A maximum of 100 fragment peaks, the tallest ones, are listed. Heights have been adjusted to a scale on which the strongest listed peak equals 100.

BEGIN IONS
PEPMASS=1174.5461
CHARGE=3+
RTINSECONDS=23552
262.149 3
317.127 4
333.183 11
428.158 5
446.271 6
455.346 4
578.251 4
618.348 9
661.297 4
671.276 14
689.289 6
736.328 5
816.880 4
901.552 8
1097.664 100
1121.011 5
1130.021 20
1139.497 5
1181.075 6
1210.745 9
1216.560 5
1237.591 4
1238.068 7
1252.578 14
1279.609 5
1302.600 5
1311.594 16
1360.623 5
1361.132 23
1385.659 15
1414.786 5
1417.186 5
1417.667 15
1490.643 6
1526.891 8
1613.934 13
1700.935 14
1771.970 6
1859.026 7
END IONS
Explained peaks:
618.348,y5
816.880,y14^2
1130.021,y21^2
1237.591,y23^2 +NT
1417.186,y26^2 +IVM[Oxidation]
689.289,b7
1360.623,b13
1417.667,b14 +G
1121.011,y21-H2O^2
1302.600,y24-NH3^2
671.276,b7-H2O
661.297,a7
317.127,internal-C[Carbamidomethyl]GV
Interpretation: AATEC[Carbamidomethyl]GVIVM[Oxidation]NTPGGNTLSAAEHTC[Carbamidomethyl]TLMVC[Carbamidomethyl]LAR
Estimated probability: 0.40
Other candidates: AATEC[Carbamidomethyl]GVIVMNTPGGNTLSAAEHTC[Carbamidomethyl]TLM[Oxidation]VC[Carbamidomethyl]LAR 0.20
The peaks do not settle the modification site.
Measured neutral mass: 3520.616 Da
Probably co-isolated: SQFQSASSSTQIPVGLITAIASR [z=2] - y2 262.149, y4 446.271, b7 736.328, y9 901.552, y11 1097.664, b11 1139.497, b12 1252.578, y15 1526.891, y16 1613.934, y19 1859.026

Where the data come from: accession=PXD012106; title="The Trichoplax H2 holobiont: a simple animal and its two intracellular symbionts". The specimen is from Trichoplax sp. H2. Recorded for this sample: material: whole animals. Protease for the digest: trypsin. The spectra come from Q Exactive, and fragmentation was by HCD.